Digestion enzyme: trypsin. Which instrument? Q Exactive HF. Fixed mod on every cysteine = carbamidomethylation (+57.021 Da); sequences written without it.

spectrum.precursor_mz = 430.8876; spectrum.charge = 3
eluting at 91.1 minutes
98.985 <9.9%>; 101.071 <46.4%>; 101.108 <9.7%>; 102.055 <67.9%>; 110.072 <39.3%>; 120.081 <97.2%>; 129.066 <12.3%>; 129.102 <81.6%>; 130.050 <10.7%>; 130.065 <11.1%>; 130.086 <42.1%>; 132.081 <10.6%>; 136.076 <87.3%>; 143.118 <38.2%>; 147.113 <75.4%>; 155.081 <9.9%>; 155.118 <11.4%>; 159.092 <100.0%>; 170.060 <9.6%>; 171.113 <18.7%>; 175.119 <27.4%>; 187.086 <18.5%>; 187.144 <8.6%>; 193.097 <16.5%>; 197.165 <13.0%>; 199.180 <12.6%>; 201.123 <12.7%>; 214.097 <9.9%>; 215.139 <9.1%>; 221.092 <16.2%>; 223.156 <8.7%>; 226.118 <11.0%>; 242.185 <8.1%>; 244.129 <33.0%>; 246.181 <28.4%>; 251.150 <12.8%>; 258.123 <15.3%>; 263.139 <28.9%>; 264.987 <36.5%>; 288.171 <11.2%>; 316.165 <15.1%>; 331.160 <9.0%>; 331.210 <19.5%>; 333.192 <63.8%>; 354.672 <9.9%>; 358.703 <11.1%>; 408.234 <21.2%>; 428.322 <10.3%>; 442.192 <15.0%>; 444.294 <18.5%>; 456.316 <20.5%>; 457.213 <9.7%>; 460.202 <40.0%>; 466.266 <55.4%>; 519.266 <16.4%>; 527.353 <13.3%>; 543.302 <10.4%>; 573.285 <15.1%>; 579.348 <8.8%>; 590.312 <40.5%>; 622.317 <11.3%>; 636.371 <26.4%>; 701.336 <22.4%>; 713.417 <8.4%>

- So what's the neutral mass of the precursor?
  1289.641 Da, found by subtracting 1.00728 from the m/z and multiplying the difference by 3.

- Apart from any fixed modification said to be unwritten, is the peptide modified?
  No, there is none to report.

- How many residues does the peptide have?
  10 amino acid residues.

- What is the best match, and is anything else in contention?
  {"KDSELQAWWK": "99%"}

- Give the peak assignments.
  101.07 -> Imm-Q, 101.11 -> a1, 102.06 -> Imm-E, 129.10 -> y1-H2O, 130.09 -> y1-NH3, 147.11 -> y1, 159.09 -> Imm-W, 226.12 -> b2-H2O, 244.13 -> b2, 316.17 -> y2-NH3, 331.16 -> b3, 333.19 -> y2, 442.19 -> b4-H2O, 460.20 -> b4, 519.27 -> y3, 573.29 -> b5, 590.31 -> y4, 701.34 -> b6